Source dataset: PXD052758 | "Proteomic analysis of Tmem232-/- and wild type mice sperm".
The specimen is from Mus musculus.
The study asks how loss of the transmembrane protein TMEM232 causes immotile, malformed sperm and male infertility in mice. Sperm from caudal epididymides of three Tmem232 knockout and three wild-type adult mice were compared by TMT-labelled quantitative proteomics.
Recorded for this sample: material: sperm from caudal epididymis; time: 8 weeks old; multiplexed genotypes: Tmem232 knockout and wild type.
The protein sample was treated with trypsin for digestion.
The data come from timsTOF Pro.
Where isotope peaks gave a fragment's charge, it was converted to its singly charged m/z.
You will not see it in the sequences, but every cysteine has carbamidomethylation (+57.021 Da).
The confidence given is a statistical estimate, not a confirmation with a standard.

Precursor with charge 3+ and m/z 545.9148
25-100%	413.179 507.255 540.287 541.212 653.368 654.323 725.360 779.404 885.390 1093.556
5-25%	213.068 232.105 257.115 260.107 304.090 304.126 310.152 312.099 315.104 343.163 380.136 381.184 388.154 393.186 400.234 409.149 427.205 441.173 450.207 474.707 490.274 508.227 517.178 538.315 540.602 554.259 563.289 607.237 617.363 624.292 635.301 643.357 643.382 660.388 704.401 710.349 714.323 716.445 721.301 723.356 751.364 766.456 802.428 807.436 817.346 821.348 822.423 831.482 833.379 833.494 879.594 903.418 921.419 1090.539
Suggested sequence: HTAACPLCAFCSLK (fairly confident, 90%)
PTMs: only the fixed ones
Elemental formula: C69H110N20O20S3
Precursor mass error: -8.7 ppm
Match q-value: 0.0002
Stretches of unproven order: H1-A3, P6-L7, C11-K14
Ion assignments: y4 (507.255), y5 (654.323), y6 (725.360), y7 (885.390), b3 (310.152), b4 (381.184), b5 (541.212), b7 (751.364), a7 (723.356)